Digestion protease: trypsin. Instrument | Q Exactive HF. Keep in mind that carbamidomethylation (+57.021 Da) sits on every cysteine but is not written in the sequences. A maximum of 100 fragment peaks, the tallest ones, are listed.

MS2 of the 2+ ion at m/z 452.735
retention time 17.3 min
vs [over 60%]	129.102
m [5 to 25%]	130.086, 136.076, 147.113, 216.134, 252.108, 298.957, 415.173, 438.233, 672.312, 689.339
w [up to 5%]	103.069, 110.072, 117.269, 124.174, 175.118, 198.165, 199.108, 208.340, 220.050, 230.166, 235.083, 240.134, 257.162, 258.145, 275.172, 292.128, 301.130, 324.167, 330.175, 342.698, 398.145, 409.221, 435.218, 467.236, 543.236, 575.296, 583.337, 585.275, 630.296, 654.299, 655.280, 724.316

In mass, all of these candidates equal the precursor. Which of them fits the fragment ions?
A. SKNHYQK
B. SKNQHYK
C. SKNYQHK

SKNHYQK, choice A. b and y ion matches: 10 for A, 6 for B and 6 for C.

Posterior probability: 99%
Ion assignments: imm(H) = 110.072; y1-H2O = 129.102; y1-NH3 = 130.086; imm(Y) = 136.076; y1 = 147.113; b2-NH3 = 199.108; b2 = 216.134; y2-H2O = 257.162; y2-NH3 = 258.145; y2 = 275.172; b3 = 330.175; y6^2 = 409.221; int. NHY = 415.173; y3 = 438.233; b4 = 467.236; y4 = 575.296; b5 = 630.296; y5-NH3 = 672.312; y5 = 689.339